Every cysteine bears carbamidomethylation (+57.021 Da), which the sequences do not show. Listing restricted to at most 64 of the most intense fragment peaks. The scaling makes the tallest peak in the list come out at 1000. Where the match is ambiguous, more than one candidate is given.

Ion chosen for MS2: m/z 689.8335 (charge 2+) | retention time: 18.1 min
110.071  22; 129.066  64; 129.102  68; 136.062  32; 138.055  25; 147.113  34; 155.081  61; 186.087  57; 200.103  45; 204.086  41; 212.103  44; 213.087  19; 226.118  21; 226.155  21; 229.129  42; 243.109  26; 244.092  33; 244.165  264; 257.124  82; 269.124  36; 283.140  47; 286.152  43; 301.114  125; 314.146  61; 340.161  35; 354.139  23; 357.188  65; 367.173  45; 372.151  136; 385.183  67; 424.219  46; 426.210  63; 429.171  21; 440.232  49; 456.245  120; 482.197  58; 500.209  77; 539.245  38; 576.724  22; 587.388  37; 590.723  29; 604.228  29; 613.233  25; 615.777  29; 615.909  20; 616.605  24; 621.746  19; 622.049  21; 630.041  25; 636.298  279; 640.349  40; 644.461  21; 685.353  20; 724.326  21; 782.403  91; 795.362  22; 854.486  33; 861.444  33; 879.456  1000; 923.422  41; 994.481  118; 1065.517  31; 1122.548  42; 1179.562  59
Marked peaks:
y1: 147.113
y2: 244.165
y4: 456.245
y6: 685.353
y7: 782.403
y8: 879.456
y8++: 440.232
y9: 994.481
y10: 1065.517
y11: 1122.548
y12: 1179.562
b2: 129.066
b3: 200.103
b4: 257.124
b5: 314.146
b6: 385.183
b7: 500.209
b10: 795.362
b11: 923.422
y1-H2O: 129.102
y2-H2O: 226.155
y8-H2O: 861.444
b6-H2O: 367.173
b7-H2O: 482.197
a4: 229.129
a5: 286.152
a6: 357.188
int AGG: 186.087
int DP: 213.087
int QP: 226.118
int GAD: 244.092
int GGAD: 301.114
int PPTQ: 424.219
int PTQPD: 539.245
int PPTQPD: 636.298
Candidate: GAAGGADPPTQPDPK
Confidence in the match: very strong, 99%
Elemental formula: C58H91N17O22 | Mass error: -0.0 ppm | Share of listed intensity explained: 77% | Protein match: Tyrosine-protein kinase receptor UFO (Axl, Q00993) | Organism: Mus musculus | Observed mass: 1377.652 Da | Order not fixed by the main ion series: G1-A2, P12-D13

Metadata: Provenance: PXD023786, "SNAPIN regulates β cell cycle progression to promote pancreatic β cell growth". Material from Mus musculus was analysed. Sample details: strain: Min6; material: pancreatic beta cell line cells; treatment: anti-Flag pull-down; extract: Flag immunoprecipitation eluate. The digest was prepared with trypsin. Acquired on Orbitrap Fusion Lumos with HCD.